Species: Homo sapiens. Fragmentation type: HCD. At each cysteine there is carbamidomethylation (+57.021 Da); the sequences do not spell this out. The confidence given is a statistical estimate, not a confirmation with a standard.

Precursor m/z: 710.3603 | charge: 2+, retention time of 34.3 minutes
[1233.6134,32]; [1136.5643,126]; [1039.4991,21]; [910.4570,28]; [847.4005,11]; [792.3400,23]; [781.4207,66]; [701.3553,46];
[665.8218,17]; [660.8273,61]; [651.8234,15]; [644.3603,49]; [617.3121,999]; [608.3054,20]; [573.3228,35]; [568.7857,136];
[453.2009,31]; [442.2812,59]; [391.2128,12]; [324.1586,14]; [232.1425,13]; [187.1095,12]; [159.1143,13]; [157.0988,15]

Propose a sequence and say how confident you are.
{"VSPPEEHAMPIGR": 0.99}

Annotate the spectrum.
y2 (232.1425); y4 (442.2812); y5 (573.3228); y6 (644.3603); y7 (781.4207); y7++ (391.2128); y8 (910.4570); y9 (1039.4991); y10 (1136.5643); y10++ (568.7857); y11 (1233.6134); y11++ (617.3121); y12++ (660.8273); b2 (187.1095); b8 (847.4005); y11-H2O++ (608.3054); y12-H2O++ (651.8234); a2 (159.1143); precursor-H2O++ (701.3553); int. PPE (324.1586); int. PPEE (453.2009)

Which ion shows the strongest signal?
The peak at m/z 617.3121 comes from y11++, that is, the last 11 residues (PPEEHAMPIGR), charge 2+.

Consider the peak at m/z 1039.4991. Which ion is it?
Peak m/z 1039.4991 -> y9: the last 9 residues (EEHAMPIGR), charge 1+.

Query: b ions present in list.
b2 and b8.

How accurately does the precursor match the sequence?
The calculated value is m/z 710.3561, and the resulting error is +5.9 ppm.